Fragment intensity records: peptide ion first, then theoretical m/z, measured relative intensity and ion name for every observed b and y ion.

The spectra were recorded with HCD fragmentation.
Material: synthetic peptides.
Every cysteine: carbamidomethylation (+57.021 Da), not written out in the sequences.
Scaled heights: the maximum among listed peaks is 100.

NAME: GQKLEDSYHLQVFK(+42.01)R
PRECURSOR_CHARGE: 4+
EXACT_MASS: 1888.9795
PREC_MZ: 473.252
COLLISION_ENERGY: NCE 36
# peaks
175.1190 (44%)(y1+) 186.0873 (16%)(b2+) 345.2245 (67%)(y2+)
427.2664 (12%)(b4+) 485.2851 (30%)(y7++) 492.2929 (100%)(y3+)
529.7487 (7%)(b9++) 591.3613 (47%)(y4+) 610.3328 (5%)(y9++)
667.8462 (14%)(y10++) 719.4199 (61%)(y5+) 732.3675 (13%)(y11++)
788.9095 (7%)(y12++) 832.5040 (67%)(y6+) 969.5629 (18%)(y7+)

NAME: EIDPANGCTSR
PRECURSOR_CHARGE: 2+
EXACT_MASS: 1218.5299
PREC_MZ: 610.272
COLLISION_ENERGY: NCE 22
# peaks
243.1339 (15%)(b2+) 262.1510 (3%)(y2+) 358.1609 (12%)(b3+)
363.1987 (6%)(y3+) 431.6954 (100%)(y8++) 489.2089 (50%)(y9++)
523.2293 (6%)(y4+) 580.2508 (29%)(y5+) 694.2937 (26%)(y6+)
765.3308 (6%)(y7+) 862.3836 (62%)(y8+) 977.4105 (41%)(y9+)

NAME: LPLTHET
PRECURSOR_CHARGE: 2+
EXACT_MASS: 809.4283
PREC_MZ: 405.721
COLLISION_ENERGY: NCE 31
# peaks
120.0655 (23%)(y1+) 211.1441 (17%)(b2+) 349.1794 (100%)(y6++)
386.1670 (58%)(y3+) 487.2147 (57%)(y4+) 562.3348 (3%)(b5+)
600.2988 (51%)(y5+) 697.3515 (49%)(y6+)

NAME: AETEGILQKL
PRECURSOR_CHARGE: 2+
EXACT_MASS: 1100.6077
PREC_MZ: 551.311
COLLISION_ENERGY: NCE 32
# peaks
132.1019 (6%)(y1+) 201.0870 (100%)(b2+) 260.1969 (78%)(y2+)
302.1347 (21%)(b3+) 388.2554 (29%)(y3+) 431.1772 (3%)(b4+)
451.2713 (5%)(y8++) 485.7638 (2%)(b9++) 488.1987 (7%)(b5+)
501.3395 (53%)(y4+) 601.2828 (9%)(b6+) 614.4236 (10%)(y5+)
671.4450 (77%)(y6+) 714.3668 (3%)(b7+) 800.4876 (31%)(y7+)
842.4254 (1%)(b8+) 901.5353 (81%)(y8+) 1030.5779 (3%)(y9+)

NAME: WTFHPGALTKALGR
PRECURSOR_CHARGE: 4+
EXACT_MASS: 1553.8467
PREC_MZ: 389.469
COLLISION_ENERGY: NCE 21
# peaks
208.6344 (5%)(y4++) 232.1404 (11%)(y2+) 272.6819 (3%)(y5++)
288.1343 (3%)(b2+) 323.2057 (5%)(y6++) 328.5381 (92%)(y10+++)
345.2245 (22%)(y3+) 374.2244 (30%)(y11+++) 415.2664 (5%)(y8++)
416.2616 (38%)(y4+) 423.2472 (22%)(y12+++) 443.7771 (14%)(y9++)
456.9297 (100%)(y13+++) 492.3035 (97%)(y10++) 544.3566 (5%)(y5+)
560.8329 (16%)(y11++) 572.2616 (5%)(b4+) 645.4042 (5%)(y6+)

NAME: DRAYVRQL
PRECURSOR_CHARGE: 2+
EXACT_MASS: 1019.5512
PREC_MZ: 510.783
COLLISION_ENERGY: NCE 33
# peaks
132.1019 (5%)(y1+) 260.1605 (4%)(y2+) 272.1353 (8%)(b2+)
343.1725 (3%)(b3+) 381.2063 (27%)(b6++) 416.2616 (7%)(y3+)
445.2356 (17%)(b7++) 453.2694 (100%)(y7++) 506.2358 (10%)(b4+)
515.3300 (12%)(y4+) 605.3042 (19%)(b5+) 678.3933 (18%)(y5+)
749.4304 (38%)(y6+) 761.4053 (3%)(b6+)

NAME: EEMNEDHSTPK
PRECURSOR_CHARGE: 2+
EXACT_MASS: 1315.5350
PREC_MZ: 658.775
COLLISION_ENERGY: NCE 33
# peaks
147.1128 (13%)(y1+) 244.1656 (100%)(y2+) 259.0925 (63%)(b2+)
345.2133 (15%)(y3+) 432.2453 (14%)(y4+) 464.2120 (14%)(y8++)
529.7322 (52%)(y9++) 569.3042 (29%)(y5+) 594.2535 (12%)(y10++)
633.2184 (6%)(b5+) 684.3311 (22%)(y6+) 813.3737 (32%)(y7+)
885.3043 (9%)(b7+) 927.4166 (53%)(y8+) 972.3364 (8%)(b8+)
1058.4572 (50%)(y9+) 1073.3840 (10%)(b9+)